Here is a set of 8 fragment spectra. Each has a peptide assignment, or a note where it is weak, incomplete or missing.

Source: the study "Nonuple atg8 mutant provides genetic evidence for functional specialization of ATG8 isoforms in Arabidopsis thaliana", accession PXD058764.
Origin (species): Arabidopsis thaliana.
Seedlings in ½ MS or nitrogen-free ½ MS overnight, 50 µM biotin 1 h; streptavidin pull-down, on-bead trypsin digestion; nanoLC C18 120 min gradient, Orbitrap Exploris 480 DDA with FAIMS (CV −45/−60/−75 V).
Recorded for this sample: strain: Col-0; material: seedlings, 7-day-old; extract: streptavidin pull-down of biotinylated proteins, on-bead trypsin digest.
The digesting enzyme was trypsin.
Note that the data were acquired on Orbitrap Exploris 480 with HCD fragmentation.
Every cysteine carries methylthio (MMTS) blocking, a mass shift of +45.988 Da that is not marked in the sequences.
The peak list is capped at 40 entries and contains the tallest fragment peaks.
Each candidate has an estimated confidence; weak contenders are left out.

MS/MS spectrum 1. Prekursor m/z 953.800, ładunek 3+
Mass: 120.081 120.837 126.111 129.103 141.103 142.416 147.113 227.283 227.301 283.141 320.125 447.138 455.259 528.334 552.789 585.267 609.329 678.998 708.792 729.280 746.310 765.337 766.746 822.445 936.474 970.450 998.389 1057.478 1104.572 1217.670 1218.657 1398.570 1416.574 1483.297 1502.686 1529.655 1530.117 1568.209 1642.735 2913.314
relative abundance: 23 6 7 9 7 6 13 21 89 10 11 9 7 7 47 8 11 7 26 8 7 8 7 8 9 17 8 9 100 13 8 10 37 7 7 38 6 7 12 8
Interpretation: N[Deamidated]GFVWHDLSEDDLILPANGNEYVLK [85%]; or anything else [15%]
Bonds covered: 10 of 24
Order not shown by the fragments: N1-F3, V4-L8, E10-D12, P16-A17, G19-L24
Identified fragments: 120.081: imm F; 129.103: y1-H2O; 147.113: y1; 283.141: PAN internal; 320.125: b3; 447.138: SEDD internal; 552.789: y10^2; 609.329: y11^2; 708.792: b12^2; 765.337: b13^2; 822.445: y7; 936.474: y8; 970.450: b8; 1057.478: b9; 1104.572: y10; 1217.670: y11; 1398.570: b12-H2O; 1416.574: b12; 1529.655: b13; 1642.735: b14

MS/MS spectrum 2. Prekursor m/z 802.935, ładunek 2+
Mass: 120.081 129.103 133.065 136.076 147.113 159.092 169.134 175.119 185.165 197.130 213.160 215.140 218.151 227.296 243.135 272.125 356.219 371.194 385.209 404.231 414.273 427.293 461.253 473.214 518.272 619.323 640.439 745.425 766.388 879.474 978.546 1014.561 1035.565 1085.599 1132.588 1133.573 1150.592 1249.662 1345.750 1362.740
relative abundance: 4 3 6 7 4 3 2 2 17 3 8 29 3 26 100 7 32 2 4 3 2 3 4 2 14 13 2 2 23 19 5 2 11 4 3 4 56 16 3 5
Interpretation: LELVN[Deamidated]GVIFTGGWAK [99%]
Bonds covered: 13 of 14
Order not shown by the fragments: L1-E2
Identified fragments: 120.081: imm F; 129.103: y1-H2O; 147.113: y1; 159.092: imm W; 185.165: LV-CO internal; 213.160: LV internal; 215.140: a2; 218.151: y2; 243.135: b2; 272.125: VN[Deamidated]G internal; 356.219: b3; 371.194: VN[Deamidated]GV internal; 385.209: LVN[Deamidated]G internal; 404.231: y3; 461.253: y4; 518.272: y5; 619.323: y6; 766.388: y7; 879.474: y8; 978.546: y9; 1035.565: y10; 1132.588: y11-H2O; 1133.573: y11-NH3; 1150.592: y11; 1249.662: y12; 1362.740: y13

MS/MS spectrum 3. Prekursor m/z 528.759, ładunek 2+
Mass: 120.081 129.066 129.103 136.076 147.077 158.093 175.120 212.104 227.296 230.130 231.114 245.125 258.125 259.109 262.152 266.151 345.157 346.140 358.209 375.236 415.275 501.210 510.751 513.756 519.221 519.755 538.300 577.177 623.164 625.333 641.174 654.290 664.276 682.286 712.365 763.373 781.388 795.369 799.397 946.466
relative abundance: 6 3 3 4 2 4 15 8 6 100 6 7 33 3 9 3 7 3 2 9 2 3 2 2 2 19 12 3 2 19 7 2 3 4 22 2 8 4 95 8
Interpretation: unidentified

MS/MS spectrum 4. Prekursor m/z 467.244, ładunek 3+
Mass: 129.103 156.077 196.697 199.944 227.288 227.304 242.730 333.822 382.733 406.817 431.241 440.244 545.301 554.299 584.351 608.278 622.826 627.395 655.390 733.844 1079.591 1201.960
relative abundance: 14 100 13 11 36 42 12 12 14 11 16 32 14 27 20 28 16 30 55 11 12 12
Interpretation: RVLTNAHSVEHH [99%]
Bonds covered: 6 of 11
Termini: one end was not made by the enzyme
Order not shown by the fragments: R1-N5, V9-E10
Identified fragments: 156.077: y1; 431.241: b8-H2O^2; 440.244: b8^2; 545.301: b10-H2O^2; 554.299: b10^2; 584.351: b5; 608.278: y5; 622.826: b11^2; 627.395: a6; 655.390: b6

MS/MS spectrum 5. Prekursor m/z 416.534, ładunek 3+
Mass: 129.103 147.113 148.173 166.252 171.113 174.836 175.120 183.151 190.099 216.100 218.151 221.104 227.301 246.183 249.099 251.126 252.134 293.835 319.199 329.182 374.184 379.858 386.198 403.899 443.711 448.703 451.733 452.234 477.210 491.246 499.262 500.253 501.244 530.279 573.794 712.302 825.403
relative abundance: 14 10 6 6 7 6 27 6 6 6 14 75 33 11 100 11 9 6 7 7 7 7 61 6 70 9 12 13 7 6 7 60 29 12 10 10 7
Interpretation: [Glu->pyro-Glu]-EHLDGGRPGGDR [35%]; or anything else [65%]
Identified fragments: 175.120: y1; 221.104: a2; 249.099: b2; 251.126: y5^2; 374.184: b7^2; 386.198: y8^2; 443.711: y9^2; 477.210: b4; 491.246: y10-H2O^2; 500.253: y10^2; 501.244: y5

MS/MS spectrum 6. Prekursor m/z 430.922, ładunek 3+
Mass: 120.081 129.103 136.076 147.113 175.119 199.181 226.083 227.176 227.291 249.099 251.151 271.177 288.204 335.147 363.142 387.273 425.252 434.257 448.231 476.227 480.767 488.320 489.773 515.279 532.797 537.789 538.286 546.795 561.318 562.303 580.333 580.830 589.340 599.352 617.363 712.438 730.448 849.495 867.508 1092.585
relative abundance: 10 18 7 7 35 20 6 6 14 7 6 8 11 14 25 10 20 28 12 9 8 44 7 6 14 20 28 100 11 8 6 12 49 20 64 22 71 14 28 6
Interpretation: LLS[Dehydrated]QHLETVIR [85%]; or anything else [15%]
Bonds covered: 9 of 10
From protein: Phragmoplastin DRP1C (DRP1C, Q8LF21)
Order not shown by the fragments: S3-Q4
Identified fragments: 175.119: y1; 199.181: a2; 227.176: b2; 251.151: HL internal; 271.177: y2-NH3; 288.204: y2; 335.147: S[Dehydrated]QH internal; 387.273: y3; 425.252: precursor-NH3^3; 434.257: y7^2; 448.231: LS[Dehydrated]QH internal; 488.320: y4; 489.773: y8-NH3^2; 532.797: y9^2; 561.318: b5; 580.333: y10-H2O^2; 580.830: y10-NH3^2; 589.340: y10^2; 599.352: y5-H2O; 617.363: y5; 712.438: y6-H2O; 730.448: y6; 849.495: y7-H2O; 867.508: y7

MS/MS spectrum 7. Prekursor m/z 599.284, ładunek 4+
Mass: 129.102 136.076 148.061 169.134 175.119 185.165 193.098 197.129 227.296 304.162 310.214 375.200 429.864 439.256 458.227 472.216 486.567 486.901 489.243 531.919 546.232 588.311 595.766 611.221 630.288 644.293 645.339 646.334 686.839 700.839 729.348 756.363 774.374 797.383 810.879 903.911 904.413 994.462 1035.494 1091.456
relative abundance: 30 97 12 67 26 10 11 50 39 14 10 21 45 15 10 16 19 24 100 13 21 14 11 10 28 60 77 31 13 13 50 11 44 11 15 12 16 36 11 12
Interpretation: PVLETHGWDHDIGYEGVNAER [99%]
Bonds covered: 14 of 20
Order not shown by the fragments: P1-V2, T5-D9, H10-D11
Identified fragments: 136.076: imm Y; 169.134: a2; 175.119: y1; 197.129: b2; 304.162: y2; 310.214: b3; 375.200: y3; 429.864: b11^3; 439.256: b4; 472.216: y4-NH3; 486.567: b13^3; 486.901: b13^3+i; 489.243: y4; 588.311: y5; 644.293: b11^2; 645.339: y6; 700.839: b12^2; 729.348: b13^2; 756.363: y7-H2O; 774.374: y7; 810.879: b14^2; 903.911: b16^2; 904.413: b16^2+i; 994.462: y9; 1035.494: b9

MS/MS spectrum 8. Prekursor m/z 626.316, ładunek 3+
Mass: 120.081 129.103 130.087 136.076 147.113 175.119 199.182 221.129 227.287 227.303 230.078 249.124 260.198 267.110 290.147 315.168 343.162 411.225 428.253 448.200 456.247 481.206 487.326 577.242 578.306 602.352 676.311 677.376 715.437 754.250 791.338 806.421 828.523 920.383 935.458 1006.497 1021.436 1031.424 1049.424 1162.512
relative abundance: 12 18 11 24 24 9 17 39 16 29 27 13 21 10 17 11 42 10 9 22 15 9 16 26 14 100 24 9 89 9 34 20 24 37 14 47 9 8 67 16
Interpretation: YFHEVDEELIN[Deamidated]NLIK [95%]
Bonds covered: 11 of 14
Order not shown by the fragments: Y1-H3, N12-L13
Identified fragments: 120.081: imm F; 129.103: y1-H2O; 130.087: y1-NH3; 136.076: imm Y; 147.113: y1; 230.078: N[Deamidated]N internal; 260.198: y2; 267.110: HE internal; 343.162: IN[Deamidated]N internal; 448.200: b3; 456.247: LIN[Deamidated]N internal; 481.206: HEVD internal; 487.326: y4; 577.242: b4; 602.352: y5; 676.311: b5; 715.437: y6; 791.338: b6; 828.523: y7; 920.383: b7; 1049.424: b8; 1162.512: b9